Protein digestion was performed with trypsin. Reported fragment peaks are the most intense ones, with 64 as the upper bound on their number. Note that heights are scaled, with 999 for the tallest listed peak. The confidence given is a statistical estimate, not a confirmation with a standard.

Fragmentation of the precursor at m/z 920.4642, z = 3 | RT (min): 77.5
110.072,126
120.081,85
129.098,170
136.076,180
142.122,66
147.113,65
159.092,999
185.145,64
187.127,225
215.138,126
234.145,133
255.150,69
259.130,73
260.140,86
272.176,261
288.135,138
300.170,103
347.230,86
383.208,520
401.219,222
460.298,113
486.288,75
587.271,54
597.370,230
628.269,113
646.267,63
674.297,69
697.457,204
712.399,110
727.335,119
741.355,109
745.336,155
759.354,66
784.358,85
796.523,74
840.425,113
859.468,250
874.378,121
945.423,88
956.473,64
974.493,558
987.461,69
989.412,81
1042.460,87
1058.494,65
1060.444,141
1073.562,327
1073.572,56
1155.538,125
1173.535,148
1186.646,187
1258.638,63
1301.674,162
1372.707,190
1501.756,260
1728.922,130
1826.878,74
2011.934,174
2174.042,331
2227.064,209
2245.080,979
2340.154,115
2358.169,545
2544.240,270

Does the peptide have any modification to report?
None.

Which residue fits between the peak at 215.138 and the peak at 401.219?
The step is 186.081; tryptophan (W) has residue mass 186.079 and matches it.

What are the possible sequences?
LTWLADTDDKVEADLVDFDHLISK
Estimated confidence: 99%

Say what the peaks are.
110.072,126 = Imm-H
120.081,85 = Imm-F
129.098,170 = n/a
136.076,180 = n/a
142.122,66 = n/a
147.113,65 = y1
159.092,999 = Imm-W
185.145,64 = n/a
187.127,225 = n/a
215.138,126 = b2
234.145,133 = y2
255.150,69 = n/a
259.130,73 = n/a
260.140,86 = int(TW-CO)
272.176,261 = int(WL-CO)
288.135,138 = int(TW)
300.170,103 = int(WL)
347.230,86 = y3
383.208,520 = b3-H2O
401.219,222 = b3
460.298,113 = n/a
486.288,75 = n/a
587.271,54 = n/a
597.370,230 = y5
628.269,113 = n/a
646.267,63 = n/a
674.297,69 = n/a
697.457,204 = n/a
712.399,110 = y6
727.335,119 = n/a
741.355,109 = n/a
745.336,155 = n/a
759.354,66 = n/a
784.358,85 = n/a
796.523,74 = n/a
840.425,113 = n/a
859.468,250 = y7
874.378,121 = n/a
945.423,88 = n/a
956.473,64 = n/a
974.493,558 = y8
987.461,69 = n/a
989.412,81 = n/a
1042.460,87 = n/a
1058.494,65 = n/a
1060.444,141 = n/a
1073.562,327 = y9
1073.572,56 = n/a
1155.538,125 = n/a
1173.535,148 = n/a
1186.646,187 = y10
1258.638,63 = b11
1301.674,162 = y11
1372.707,190 = y12
1501.756,260 = y13
1728.922,130 = y15
1826.878,74 = n/a
2011.934,174 = n/a
2174.042,331 = n/a
2227.064,209 = n/a
2245.080,979 = n/a
2340.154,115 = n/a
2358.169,545 = n/a
2544.240,270 = n/a

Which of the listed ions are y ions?
y1, y2, y3, y5, y6, y7, y8, y9, y10, y11, y12, y13 and y15.

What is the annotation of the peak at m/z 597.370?
The peak at m/z 597.370 belongs to y5, i.e. the last 5 residues (HLISK), charge 1+.

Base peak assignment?
m/z 159.092 corresponds to Imm-W, i.e. the immonium ion of tryptophan.

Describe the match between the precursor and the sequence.
The theoretical value, m/z 920.4640, yields a relative error of +0.2 ppm.